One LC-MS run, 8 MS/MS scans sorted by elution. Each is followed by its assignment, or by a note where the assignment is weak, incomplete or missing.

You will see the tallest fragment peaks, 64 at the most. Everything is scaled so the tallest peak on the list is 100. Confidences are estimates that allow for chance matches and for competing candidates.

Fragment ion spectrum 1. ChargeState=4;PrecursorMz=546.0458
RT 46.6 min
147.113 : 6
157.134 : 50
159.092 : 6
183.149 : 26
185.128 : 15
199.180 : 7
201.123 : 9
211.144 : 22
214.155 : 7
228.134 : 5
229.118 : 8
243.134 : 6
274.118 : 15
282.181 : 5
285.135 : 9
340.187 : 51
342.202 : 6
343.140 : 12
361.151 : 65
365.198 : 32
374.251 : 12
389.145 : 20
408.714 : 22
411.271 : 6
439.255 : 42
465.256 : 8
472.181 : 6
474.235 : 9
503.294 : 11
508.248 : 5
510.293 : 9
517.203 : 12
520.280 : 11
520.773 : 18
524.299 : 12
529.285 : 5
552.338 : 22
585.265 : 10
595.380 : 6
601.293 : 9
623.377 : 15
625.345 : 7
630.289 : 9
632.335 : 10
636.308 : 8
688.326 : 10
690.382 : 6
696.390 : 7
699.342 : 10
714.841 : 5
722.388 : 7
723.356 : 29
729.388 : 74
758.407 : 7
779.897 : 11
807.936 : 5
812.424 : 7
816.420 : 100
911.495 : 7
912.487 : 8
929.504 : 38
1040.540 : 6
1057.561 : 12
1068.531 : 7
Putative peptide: unknown

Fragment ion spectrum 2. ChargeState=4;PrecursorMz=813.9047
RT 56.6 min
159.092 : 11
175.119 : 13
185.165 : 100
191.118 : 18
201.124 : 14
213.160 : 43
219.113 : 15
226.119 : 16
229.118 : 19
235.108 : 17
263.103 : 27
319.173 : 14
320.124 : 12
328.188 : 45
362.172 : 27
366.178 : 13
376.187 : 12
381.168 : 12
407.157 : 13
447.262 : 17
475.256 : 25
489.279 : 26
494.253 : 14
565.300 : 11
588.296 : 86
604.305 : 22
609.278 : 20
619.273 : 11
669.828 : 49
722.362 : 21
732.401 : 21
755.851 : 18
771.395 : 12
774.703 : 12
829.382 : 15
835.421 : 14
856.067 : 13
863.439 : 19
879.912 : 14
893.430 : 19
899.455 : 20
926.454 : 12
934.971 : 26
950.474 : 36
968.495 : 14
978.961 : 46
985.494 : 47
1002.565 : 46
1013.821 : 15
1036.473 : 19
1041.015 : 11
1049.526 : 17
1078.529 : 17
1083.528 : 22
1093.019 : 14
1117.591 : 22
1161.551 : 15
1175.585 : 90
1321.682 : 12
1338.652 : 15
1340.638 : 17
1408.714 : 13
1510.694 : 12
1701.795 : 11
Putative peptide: VLDFVIGWHLDPTTFGDYPQSMKDAVGSR as its M+1 isotope - 0.99
Modified residues: none
Matched peaks:
159.09 → immonium W
175.12 → y1
185.17 → a2
201.12 → int LD-CO
213.16 → b2
226.12 → int PQ
229.12 → int LD
235.11 → int DF-CO
263.10 → int DF
319.17 → y3
320.12 → int FGD
328.19 → b3
362.17 → int DFV
366.18 → int HLD
376.19 → int LDF
381.17 → int GWH
447.26 → a4
475.26 → b4
489.28 → y5
494.25 → int IGWH
588.30 → y11 2+
604.31 → y6
619.27 → int PTTFGD
669.83 → y12 2+
732.40 → y7
755.85 → y14 2+
774.70 → y21 3+
829.38 → y15 2+
863.44 → y8
879.91 → y16 2+
893.43 → y24 3+
926.45 → y25 3+
950.47 → y9
978.96 → y18 2+
1013.82 → y27 3+
1036.47 → y19 2+
1078.53 → y10
1093.02 → y20 2+
1161.55 → y21 2+
1175.59 → y11
1338.65 → y12
1510.69 → y14

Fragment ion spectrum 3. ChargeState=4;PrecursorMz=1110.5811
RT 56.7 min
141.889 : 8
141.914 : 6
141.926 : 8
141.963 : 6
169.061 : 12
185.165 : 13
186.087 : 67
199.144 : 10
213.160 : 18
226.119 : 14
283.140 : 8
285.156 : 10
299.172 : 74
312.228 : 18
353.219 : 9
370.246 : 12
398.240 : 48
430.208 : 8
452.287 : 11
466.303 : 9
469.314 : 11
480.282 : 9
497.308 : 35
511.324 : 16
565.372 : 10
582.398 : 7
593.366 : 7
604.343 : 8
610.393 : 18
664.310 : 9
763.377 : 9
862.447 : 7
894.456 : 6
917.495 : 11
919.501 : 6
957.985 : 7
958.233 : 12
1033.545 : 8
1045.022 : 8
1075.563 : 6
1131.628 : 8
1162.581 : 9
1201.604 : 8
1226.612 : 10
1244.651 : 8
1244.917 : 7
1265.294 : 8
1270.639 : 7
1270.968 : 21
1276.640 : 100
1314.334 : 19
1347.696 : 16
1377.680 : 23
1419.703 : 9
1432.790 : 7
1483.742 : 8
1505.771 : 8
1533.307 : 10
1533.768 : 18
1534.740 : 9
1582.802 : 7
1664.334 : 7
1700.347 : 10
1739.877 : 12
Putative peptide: GQLVVIPQGFAYVVQSHGNKFEWISFKTNENAMISTLAGR as its M+2 isotope - 0.85
Modified residues: none
Matched peaks:
169.06 → b2-NH3
185.17 → int LV-CO
186.09 → b2
199.14 → int VV
213.16 → int LV
226.12 → int PQ
283.14 → int PQG
299.17 → b3
312.23 → int LVV
370.25 → a4
398.24 → b4
430.21 → int PQGF
469.31 → a5
480.28 → b5-NH3
497.31 → b5
582.40 → a6
593.37 → b6-NH3
604.34 → y6
610.39 → b6
664.31 → int PQGFAY
862.45 → b23 3+
919.50 → y9
1033.55 → y10
1162.58 → y11
1201.60 → y32 3+
1270.64 → y22-NH3 2+
1276.64 → y12
1314.33 → y35 3+
1377.68 → y13
1419.70 → y25 2+
1483.74 → y26 2+
1505.77 → y14
1582.80 → y28 2+
1664.33 → y29 2+
1739.88 → y16

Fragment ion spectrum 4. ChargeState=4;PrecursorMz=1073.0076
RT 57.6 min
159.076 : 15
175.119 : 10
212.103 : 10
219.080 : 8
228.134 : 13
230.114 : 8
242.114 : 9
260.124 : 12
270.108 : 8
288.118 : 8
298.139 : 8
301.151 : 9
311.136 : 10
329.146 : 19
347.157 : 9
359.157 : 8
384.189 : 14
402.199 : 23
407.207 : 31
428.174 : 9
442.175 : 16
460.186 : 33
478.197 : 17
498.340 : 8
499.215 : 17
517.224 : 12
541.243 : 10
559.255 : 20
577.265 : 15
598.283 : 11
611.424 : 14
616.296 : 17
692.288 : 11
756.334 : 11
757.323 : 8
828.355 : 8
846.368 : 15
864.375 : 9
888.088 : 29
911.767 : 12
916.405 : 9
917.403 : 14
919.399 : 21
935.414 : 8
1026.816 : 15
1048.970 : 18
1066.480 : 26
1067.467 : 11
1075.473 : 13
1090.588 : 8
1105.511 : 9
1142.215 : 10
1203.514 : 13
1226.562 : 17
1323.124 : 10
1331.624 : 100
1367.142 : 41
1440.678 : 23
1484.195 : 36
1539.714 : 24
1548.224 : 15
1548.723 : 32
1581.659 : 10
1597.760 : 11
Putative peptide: TGTSMVDTAASAVQSFAPINQIHQHLC(+57.02)AFHFYAYDMTR as its M+2 isotope - 0.99
Modified residues: carbamidomethylation on C27
Matched peaks:
159.08 → b2
175.12 → y1
212.10 → int AAS-H2O
219.08 → int SM
228.13 → int VQ
230.11 → int AAS
242.11 → b3-H2O
260.12 → b3
270.11 → int DTA-H2O
288.12 → int DTA
301.15 → int AASA
329.15 → b4-H2O
347.16 → b4
359.16 → int DTAA
407.21 → y3
460.19 → b5-H2O
478.20 → b5
559.26 → b6-H2O
577.27 → b6
692.29 → b7
756.33 → y6
846.37 → b9-H2O
864.38 → b9
888.09 → y21 3+
911.77 → y22 3+
916.41 → y14 2+
917.40 → b10-H2O
919.40 → y7
935.41 → b10
1048.97 → y16 2+
1075.47 → b12-H2O
1105.51 → y17 2+
1203.51 → y9
1226.56 → y19 2+
1323.12 → y21-NH3 2+
1331.62 → y21 2+
1367.14 → y22 2+
1440.68 → y23 2+
1484.20 → y24 2+
1539.71 → y25-NH3 2+
1548.22 → y25 2+
1548.72 → y25 2+ 13C
1581.66 → y12
1597.76 → y26 2+

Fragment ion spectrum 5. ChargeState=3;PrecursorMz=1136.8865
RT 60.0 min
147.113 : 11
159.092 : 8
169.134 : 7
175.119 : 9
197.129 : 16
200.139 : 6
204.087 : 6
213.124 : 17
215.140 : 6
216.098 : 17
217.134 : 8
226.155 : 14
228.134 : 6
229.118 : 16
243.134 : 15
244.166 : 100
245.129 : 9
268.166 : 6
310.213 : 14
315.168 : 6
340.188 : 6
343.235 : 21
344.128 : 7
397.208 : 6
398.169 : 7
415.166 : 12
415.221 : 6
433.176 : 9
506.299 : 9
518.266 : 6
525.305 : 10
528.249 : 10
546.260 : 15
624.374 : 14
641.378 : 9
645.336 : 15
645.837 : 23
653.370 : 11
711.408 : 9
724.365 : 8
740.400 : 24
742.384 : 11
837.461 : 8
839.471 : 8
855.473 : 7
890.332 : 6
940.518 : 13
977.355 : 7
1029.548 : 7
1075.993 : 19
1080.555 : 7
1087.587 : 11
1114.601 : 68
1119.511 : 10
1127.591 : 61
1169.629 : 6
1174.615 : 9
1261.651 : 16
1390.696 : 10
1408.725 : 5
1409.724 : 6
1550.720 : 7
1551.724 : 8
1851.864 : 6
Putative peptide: IEMTAPVISQVSPSDGPFC(+57.02)ESSFTVSFYVPK as its M+2 isotope - 0.99
Modified residues: carbamidomethylation on C19
Matched peaks:
147.11 → y1
169.13 → int PV-CO
197.13 → int PV
200.14 → int QV-CO
215.14 → a2
216.10 → int SQ
217.13 → int PF-CO
226.16 → y2-H2O
228.13 → int QV
243.13 → b2
244.17 → y2
245.13 → int PF
268.17 → int APV
310.21 → int PVI
315.17 → int SQV
343.24 → y3
398.17 → int SFY
433.18 → int EMTA
506.30 → y4
518.27 → a5
525.31 → int PVISQ
528.25 → b5-H2O
546.26 → b5
624.37 → int PVISQV
653.37 → y5
724.37 → b7-H2O
740.40 → y6
742.38 → b7
837.46 → b8-H2O
839.47 → y7
855.47 → b8
940.52 → y8
1075.99 → y19 2+
1087.59 → y9
1119.51 → y20 2+
1169.63 → b11
1174.62 → y10
1261.65 → y11
1390.70 → y12
1550.72 → y13
1551.72 → y13 13C
1851.86 → y16

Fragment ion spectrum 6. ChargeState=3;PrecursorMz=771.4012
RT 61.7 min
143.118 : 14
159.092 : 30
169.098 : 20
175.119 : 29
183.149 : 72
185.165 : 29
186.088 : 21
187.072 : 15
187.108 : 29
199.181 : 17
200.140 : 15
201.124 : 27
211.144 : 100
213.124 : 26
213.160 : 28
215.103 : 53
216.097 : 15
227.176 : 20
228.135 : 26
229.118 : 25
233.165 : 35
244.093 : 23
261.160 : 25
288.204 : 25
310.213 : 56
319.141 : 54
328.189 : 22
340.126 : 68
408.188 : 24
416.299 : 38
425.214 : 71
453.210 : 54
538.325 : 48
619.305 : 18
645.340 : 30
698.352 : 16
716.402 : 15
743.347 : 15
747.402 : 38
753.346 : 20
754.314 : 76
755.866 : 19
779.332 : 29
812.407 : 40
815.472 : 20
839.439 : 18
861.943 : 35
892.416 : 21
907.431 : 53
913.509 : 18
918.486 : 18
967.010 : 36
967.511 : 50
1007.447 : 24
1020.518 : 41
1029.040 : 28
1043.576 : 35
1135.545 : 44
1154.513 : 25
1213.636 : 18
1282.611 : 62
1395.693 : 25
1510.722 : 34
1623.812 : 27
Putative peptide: VDYPLVLDIFDLC(+57.02)SEDLRK as its M+2 isotope - 0.99
Modified residues: carbamidomethylation on C13
Matched peaks:
187.11 → a2
200.14 → y3-NH3 2+
215.10 → b2
310.21 → int PLV
328.19 → int VLD
416.30 → y3
538.33 → int PLVLD
698.35 → y11 2+
747.40 → y6
755.87 → y12 2+
812.41 → y13 2+
861.94 → y14 2+
907.43 → y7
918.49 → y15 2+
967.01 → y16 2+
967.51 → y16 2+ 13C
1020.52 → y8
1135.55 → y9
1282.61 → y10
1395.69 → y11
1510.72 → y12
1623.81 → y13

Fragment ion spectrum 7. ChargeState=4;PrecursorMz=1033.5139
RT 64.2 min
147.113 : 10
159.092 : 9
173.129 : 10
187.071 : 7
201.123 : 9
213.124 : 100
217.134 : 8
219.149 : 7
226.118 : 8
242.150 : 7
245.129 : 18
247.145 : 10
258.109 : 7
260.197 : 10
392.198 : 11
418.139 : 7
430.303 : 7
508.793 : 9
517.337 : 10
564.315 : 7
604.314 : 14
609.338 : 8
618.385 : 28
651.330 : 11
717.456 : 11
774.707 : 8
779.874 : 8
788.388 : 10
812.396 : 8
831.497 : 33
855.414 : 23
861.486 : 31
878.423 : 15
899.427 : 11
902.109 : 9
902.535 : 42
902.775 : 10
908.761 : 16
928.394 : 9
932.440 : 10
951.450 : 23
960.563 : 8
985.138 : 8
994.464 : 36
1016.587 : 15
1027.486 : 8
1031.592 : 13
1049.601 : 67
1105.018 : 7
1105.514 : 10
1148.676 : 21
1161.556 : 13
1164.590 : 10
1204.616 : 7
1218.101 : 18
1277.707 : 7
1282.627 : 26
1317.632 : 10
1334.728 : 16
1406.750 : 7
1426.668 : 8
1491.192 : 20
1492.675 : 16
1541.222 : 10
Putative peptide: SLFLTRPSMMHYNETRDELLEC(+57.02)AGEVFANVTSGILK as its M+2 isotope - 0.99
Modified residues: carbamidomethylation on C22
Matched peaks:
147.11 → y1
173.13 → a2
187.07 → int GE
201.12 → b2
219.15 → int VF-CO
247.15 → int VF
258.11 → int AGE
260.20 → y2
418.14 → int EC(+57.02)AG
430.30 → y4
517.34 → y5
618.39 → y6
651.33 → b11 2+
717.46 → y7
774.71 → b19 3+
812.40 → b20 3+
831.50 → y8
855.41 → b21 3+
902.54 → y9
908.76 → b22 3+
932.44 → b23 3+
951.45 → b24 3+
994.46 → b25 3+
1027.49 → b26 3+
1031.59 → y10-H2O
1049.60 → y10
1105.02 → b18 2+
1105.51 → y29 3+
1148.68 → y11
1161.56 → b19 2+
1164.59 → b10
1218.10 → b20 2+
1277.71 → y12
1282.63 → b21 2+
1334.73 → y13
1426.67 → b24 2+
1491.19 → b25 2+

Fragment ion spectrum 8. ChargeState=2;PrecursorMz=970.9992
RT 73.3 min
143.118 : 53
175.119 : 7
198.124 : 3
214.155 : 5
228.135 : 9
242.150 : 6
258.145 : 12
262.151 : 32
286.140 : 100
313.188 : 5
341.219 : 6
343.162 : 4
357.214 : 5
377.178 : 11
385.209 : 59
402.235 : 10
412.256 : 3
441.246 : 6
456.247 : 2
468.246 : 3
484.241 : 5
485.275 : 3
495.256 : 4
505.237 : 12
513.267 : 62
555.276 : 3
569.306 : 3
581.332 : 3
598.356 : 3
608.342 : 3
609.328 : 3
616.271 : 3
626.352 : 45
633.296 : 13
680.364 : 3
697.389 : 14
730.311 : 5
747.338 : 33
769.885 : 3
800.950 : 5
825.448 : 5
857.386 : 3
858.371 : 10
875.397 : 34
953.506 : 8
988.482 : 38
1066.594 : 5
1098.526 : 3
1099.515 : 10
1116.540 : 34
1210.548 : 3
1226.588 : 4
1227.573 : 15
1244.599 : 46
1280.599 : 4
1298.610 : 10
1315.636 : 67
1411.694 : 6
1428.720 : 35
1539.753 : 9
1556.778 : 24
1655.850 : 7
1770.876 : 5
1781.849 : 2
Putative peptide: (+57.02)-IDVQLAQQLQNQQDSR - 0.85
Modified residues: carbamidomethylation on the N-terminus
Matched peaks:
143.12 → a1
175.12 → y1
214.16 → int QL-CO
228.14 → int VQ
242.15 → int QL
258.15 → a2
262.15 → y2
286.14 → b2
313.19 → int QLA
341.22 → int VQL
343.16 → int DVQ
357.21 → a3
377.18 → y3
385.21 → b3
412.26 → int VQLA
441.25 → int QLAQ
456.25 → int DVQL
485.28 → a4
495.26 → b4-H2O
505.24 → y4
513.27 → b4
598.36 → a5
608.34 → b5-H2O
609.33 → b5-NH3
616.27 → y5-NH3
626.35 → b5
633.30 → y5
680.36 → b6-NH3
697.39 → b6
730.31 → y6-NH3
747.34 → y6
769.89 → y13-H2O 2+
825.45 → b7
857.39 → y7-H2O
858.37 → y7-NH3
875.40 → y7
953.51 → b8
988.48 → y8
1066.59 → b9
1098.53 → y9-H2O
1099.52 → y9-NH3
1116.54 → y9
1226.59 → y10-H2O
1227.57 → y10-NH3
1244.60 → y10
1298.61 → y11-NH3
1315.64 → y11
1411.69 → y12-NH3
1428.72 → y12
1539.75 → y13-NH3
1556.78 → y13
1655.85 → y14
1770.88 → y15

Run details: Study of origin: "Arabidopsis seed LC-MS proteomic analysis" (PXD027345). The origin of the sample is Arabidopsis thaliana. The proteins were cleaved with trypsin. The instrument in this experiment was Q Exactive HF; ions were fragmented by HCD.